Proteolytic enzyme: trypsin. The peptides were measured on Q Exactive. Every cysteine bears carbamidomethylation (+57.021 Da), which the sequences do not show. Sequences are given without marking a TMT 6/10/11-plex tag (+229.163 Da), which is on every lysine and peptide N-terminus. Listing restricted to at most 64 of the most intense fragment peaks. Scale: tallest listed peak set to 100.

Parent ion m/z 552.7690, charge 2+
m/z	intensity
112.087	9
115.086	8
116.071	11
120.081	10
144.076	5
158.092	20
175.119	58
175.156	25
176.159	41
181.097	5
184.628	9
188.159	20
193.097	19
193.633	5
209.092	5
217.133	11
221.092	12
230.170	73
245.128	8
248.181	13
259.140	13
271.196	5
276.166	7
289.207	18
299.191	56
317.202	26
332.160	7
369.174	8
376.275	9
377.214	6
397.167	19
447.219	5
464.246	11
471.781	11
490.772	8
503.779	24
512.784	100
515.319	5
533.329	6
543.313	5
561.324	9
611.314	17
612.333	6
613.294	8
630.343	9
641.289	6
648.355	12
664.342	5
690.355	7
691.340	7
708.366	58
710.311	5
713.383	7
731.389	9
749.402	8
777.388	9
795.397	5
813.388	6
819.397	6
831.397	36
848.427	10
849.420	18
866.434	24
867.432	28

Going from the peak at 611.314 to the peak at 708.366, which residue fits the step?
Spacing 97.052 -> proline (P), residue mass 97.053.

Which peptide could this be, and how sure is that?
S[Phospho]PFSTTR, 0.99

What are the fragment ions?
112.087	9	imm R-NH3
115.086	8	unknown
116.071	11	unknown
120.081	10	imm F
144.076	5	unknown
158.092	20	y1-NH3
175.119	58	y1
175.156	25	unknown
176.159	41	unknown
181.097	5	unknown
184.628	9	unknown
188.159	20	unknown
193.097	19	unknown
193.633	5	unknown
209.092	5	unknown
217.133	11	unknown
221.092	12	unknown
230.170	73	cleaved tag
245.128	8	unknown
248.181	13	unknown
259.140	13	y2-NH3
271.196	5	unknown
276.166	7	y2
289.207	18	unknown
299.191	56	unknown
317.202	26	unknown
332.160	7	internal PFS
369.174	8	a1
376.275	9	unknown
377.214	6	y3
397.167	19	b1
447.219	5	y4-NH3
464.246	11	y4
471.781	11	unknown
490.772	8	unknown
503.779	24	parent-H3PO4++
512.784	100	unknown
515.319	5	unknown
533.329	6	unknown
543.313	5	b3-H3PO4
561.324	9	unknown
611.314	17	y5
612.333	6	unknown
613.294	8	a3
630.343	9	b4-H3PO4
641.289	6	b3
648.355	12	unknown
664.342	5	unknown
690.355	7	y6-H2O
691.340	7	y6-NH3
708.366	58	y6
710.311	5	b4-H2O
713.383	7	unknown
731.389	9	b5-H3PO4
749.402	8	unknown
777.388	9	unknown
795.397	5	unknown
813.388	6	unknown
819.397	6	unknown
831.397	36	unknown
848.427	10	unknown
849.420	18	unknown
866.434	24	unknown
867.432	28	unknown

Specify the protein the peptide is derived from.
E3 ubiquitin-protein ligase Praja-1 (PJA1, Q8NG27), residues 70 to 76.

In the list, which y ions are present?
y1, y2, y3, y4, y5 and y6.

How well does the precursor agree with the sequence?
Taking 552.7680 as the calculated m/z, the error equals +1.7 ppm.

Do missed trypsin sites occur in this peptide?
None present.